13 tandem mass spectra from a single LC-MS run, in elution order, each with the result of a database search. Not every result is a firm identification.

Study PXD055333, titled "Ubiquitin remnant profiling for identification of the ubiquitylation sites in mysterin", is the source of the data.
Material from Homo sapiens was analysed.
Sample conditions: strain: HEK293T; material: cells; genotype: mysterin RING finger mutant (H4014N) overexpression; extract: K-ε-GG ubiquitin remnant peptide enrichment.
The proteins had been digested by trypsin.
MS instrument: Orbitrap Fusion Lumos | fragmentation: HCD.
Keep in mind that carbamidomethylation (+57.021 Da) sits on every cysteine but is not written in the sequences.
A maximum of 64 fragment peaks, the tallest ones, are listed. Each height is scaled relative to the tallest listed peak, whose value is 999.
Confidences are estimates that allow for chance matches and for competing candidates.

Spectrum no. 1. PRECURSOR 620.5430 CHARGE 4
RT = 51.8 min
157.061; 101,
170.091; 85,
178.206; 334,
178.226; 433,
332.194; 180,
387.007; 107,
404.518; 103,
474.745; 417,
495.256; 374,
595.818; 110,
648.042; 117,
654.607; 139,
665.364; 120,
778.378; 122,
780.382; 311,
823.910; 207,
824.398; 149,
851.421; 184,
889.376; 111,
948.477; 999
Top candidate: NSSYVHGGLDSN[Deamidated]GK[GG]PADAVYGQK
Estimated confidence: 0.65
Other possibilities: N[Deamidated]SSYVHGGLDSNGK[GG]PADAVYGQK (confidence 0.25)
Organism: Homo sapiens
Peak annotations, taking the likeliest candidate: y9 (948.477); y9^2 (474.745); y4 (495.256); y7 (780.382); y8 (851.421); y3 (332.194); y6 (665.364); y10^2 (595.818)

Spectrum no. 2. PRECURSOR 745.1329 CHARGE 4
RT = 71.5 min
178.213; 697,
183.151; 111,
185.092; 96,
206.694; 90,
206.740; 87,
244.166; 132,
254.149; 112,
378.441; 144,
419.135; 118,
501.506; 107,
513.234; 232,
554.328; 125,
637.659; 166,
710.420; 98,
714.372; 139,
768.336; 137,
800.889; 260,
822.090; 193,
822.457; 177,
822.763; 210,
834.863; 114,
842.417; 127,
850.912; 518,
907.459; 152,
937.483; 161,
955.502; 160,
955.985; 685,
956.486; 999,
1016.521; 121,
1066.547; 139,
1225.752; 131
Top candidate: SPEAQPK[GG]TLPLTGSTFHDQIAMLSHR with an M+1 precursor
Estimated confidence: 0.90
Other possibilities: none found
Molecular formula: C129H206N38O41S
Intensity explained: 53%
Organism: Homo sapiens
Peak annotations: y17^2+i (956.486); y17^2 (955.985); y15^2 (850.912); b5 (513.234); y21^3 (822.090); y17^3 (637.659); y8 (955.502); y16^2 (907.459); b9 (1066.547); y6 (714.372); internal PK[GG]TL (554.328); b2 (185.092)

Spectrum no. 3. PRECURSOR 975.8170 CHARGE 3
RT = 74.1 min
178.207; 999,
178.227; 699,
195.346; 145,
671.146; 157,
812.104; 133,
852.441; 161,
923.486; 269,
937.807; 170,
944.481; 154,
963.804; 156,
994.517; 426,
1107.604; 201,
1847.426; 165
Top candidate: FTTNANHVVFN[Deamidated]GDGTK[GG]IAAGSSDFLVK
Estimated confidence: 0.45
Other possibilities: FTTNAN[Deamidated]HVVFNGDGTK[GG]IAAGSSDFLVK (confidence 0.10); FTTN[Deamidated]ANHVVFNGDGTK[GG]IAAGSSDFLVK (confidence 0.05)
Peak annotations, taking the likeliest candidate: y10 (994.517); y9 (923.486); y11 (1107.604); y8 (852.441)

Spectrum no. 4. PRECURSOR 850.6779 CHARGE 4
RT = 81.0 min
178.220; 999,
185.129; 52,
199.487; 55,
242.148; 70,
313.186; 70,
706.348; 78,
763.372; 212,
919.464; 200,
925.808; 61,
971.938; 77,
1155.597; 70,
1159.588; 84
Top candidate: IAGAIGPCVSLNVK[GG]GPCVSENELGVGGTSQWK with an M+1 precursor
Estimated confidence: 0.60
Other possibilities: none found
Peak annotations: y7 (763.372); y9 (919.464); y6 (706.348); b4 (313.186); b3 (242.148); b2 (185.129)

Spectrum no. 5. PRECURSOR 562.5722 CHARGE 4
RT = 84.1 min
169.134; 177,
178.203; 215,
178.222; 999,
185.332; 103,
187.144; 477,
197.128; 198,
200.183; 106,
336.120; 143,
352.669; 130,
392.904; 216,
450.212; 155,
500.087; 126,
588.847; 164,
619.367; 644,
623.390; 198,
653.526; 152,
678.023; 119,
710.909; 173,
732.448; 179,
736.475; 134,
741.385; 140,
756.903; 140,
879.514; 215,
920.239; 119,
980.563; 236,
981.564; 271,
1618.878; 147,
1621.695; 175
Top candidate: PVAK[GG]IIYGDPVTFLPHLPR
Estimated confidence: 0.90
Other possibilities: none found
Molecular formula: C107H167N27O26
Precursor mass error: +0.9 ppm
Intensity explained: 44%
Organism: Homo sapiens
Peak annotations: y5 (619.367); y16-18^2 (981.564); y8 (980.563); y10^3 (392.904); y7 (879.514); b2 (197.128); b5 (623.390); y6 (732.448); a2 (169.134); y10^2 (588.847); internal YGD (336.120); b6 (736.475)

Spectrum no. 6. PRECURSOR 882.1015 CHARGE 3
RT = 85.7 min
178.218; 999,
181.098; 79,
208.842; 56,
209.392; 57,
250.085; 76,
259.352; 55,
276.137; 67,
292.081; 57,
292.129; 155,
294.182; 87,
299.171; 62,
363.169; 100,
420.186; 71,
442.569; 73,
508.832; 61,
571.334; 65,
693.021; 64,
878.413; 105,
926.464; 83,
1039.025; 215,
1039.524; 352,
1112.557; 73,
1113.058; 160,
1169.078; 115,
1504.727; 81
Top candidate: YQQFPEFK[GG]ILNHDMTLTEFK with an M+1 precursor
Estimated confidence: 0.50
Other possibilities: YQQFPEFK[GG]ILN[Deamidated]HDMTLTEFK (confidence 0.05)
Peak annotations, taking the likeliest candidate: y16^2+i (1039.524); y16^2 (1039.025); y17^2+i (1113.058); b2 (292.129); y2 (294.182); y17^2 (1112.557); b3 (420.186)

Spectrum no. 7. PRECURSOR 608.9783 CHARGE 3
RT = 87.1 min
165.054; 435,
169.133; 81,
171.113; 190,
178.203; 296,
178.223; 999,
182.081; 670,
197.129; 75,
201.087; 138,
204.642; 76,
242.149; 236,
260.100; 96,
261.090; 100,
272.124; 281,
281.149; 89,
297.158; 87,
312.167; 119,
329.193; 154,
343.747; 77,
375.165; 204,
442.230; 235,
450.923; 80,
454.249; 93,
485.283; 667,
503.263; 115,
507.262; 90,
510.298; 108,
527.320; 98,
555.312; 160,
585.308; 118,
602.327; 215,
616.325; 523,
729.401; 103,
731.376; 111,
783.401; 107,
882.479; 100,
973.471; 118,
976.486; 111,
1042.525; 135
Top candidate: GLAEALQMEVKPYNVY
Estimated confidence: 0.99
Other possibilities: none found
Molecular formula: C83H129N19O25S
Precursor mass error: +0.2 ppm
Intensity explained: 34%
Organism: Homo sapiens
Peak annotations: y1 (182.081); internal AEA (272.124); b3 (242.149); b5 (442.230); internal PYN (375.165); b2 (171.113); b6 (555.312); b10 (1042.525); internal KPYN (503.263); y6 (783.401); y7 (882.479); a6 (527.320); y2 (281.149)

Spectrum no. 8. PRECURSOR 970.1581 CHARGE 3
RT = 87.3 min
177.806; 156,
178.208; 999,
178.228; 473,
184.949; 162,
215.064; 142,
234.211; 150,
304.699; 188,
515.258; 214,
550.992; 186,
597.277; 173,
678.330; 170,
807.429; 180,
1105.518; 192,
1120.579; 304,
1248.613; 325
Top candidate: VEQDTETK[GG]ITISSLQDLTLYNPER with an M+1 precursor
Estimated confidence: 0.60
Other possibilities: none found
Peak annotations: y10 (1248.613); y9 (1120.579); y4 (515.258); y5 (678.330)

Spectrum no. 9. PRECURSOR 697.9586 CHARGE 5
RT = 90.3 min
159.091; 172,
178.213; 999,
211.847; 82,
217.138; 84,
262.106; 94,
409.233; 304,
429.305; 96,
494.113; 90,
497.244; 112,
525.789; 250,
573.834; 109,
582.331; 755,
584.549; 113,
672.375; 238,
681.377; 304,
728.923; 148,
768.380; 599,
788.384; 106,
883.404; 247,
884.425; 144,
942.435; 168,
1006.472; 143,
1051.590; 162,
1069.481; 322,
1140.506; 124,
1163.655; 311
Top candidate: K[GG]PGRLPDTALPTLQN[Deamidated]GAAVTDLAWDPFDPHR with an M+1 precursor
Estimated confidence: 0.85
Other possibilities: none found
Molecular formula: C155H238N44O48
Intensity explained: 60%
Organism: Homo sapiens
Peak annotations: b10^2 (582.331); y6 (768.380); y8 (1069.481); b10 (1163.655); b12^2 (681.377); y3 (409.233); b9^2 (525.789); y7 (883.404); b12-18^2 (672.375); imm W (159.091); b13-18^2 (728.923); y16^2 (884.425)

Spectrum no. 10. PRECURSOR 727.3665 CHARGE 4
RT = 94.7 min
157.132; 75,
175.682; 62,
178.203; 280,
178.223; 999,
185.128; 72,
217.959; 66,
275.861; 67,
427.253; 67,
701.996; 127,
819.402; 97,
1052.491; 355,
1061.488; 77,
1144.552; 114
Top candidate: LALEYIVPCMNKHGICVVDDFLGK[GG] with an M+1 precursor
Estimated confidence: 0.30
Other possibilities: LALEYIVPCMNK[GG]HGICVVDDFLGK with an M+1 precursor (confidence 0.25)
Peak annotations, taking the likeliest candidate: y17^2 (1052.491); y17^3 (701.996); a2 (157.132); b2 (185.128); b4 (427.253)

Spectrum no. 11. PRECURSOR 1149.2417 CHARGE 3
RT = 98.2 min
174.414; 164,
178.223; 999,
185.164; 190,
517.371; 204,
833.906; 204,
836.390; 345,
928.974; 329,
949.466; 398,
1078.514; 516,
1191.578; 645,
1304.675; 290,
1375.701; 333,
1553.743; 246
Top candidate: IVK[GG]PN[Deamidated]GEKPDEFESGISQALLELEMNSDLK
Estimated confidence: 0.50
Other possibilities: IVK[GG]PNGEKPDEFESGISQALLELEMNSDLK with an M+1 precursor (confidence 0.05)
Peak annotations, taking the likeliest candidate: y10 (1191.578); y9 (1078.514); y8 (949.466); y7 (836.390); y12 (1375.701); y11 (1304.675); a2 (185.164)

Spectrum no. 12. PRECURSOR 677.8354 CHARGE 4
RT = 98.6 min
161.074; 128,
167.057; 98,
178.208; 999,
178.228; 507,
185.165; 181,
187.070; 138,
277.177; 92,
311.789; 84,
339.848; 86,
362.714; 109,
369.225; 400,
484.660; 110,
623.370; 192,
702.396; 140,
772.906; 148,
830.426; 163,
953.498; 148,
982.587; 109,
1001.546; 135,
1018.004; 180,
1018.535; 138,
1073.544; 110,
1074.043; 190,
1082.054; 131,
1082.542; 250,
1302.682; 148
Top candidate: GMGEAVQEFVDK[GG]EEKDAIEELVK with an M+1 precursor
Estimated confidence: 0.75
Other possibilities: GMGEAVQEFVDKEEKDAIEELVK[GG] with an M+1 precursor (confidence 0.10); GMGEAVQEFVDKEEK[GG]DAIEELVK with an M+1 precursor (confidence 0.05)
Organism: Homo sapiens
Peak annotations, taking the likeliest candidate: y17-17^2+i (1074.043); y16^2 (1018.004); y13^2 (830.426); y15^2 (953.498); y11 (1302.682); y12^2 (772.906); y17^2 (1082.054); a2 (161.074); y17-17^2 (1073.544)

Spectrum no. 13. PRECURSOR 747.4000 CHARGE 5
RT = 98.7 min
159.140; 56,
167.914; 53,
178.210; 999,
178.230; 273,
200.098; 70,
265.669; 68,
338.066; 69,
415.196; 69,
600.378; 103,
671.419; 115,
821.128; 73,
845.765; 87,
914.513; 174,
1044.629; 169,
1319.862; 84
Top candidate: ANQTK[GG]EGLPVALDKHILGFDTGDAVLNEAAQILR with an M+1 precursor
Estimated confidence: 0.40
Other possibilities: ANQTKEGLPVALDK[GG]HILGFDTGDAVLNEAAQILR with an M+1 precursor (confidence 0.15)
Peak annotations, taking the likeliest candidate: y8 (914.513); y6 (671.419); y5 (600.378); b23^3 (845.765); b4 (415.196)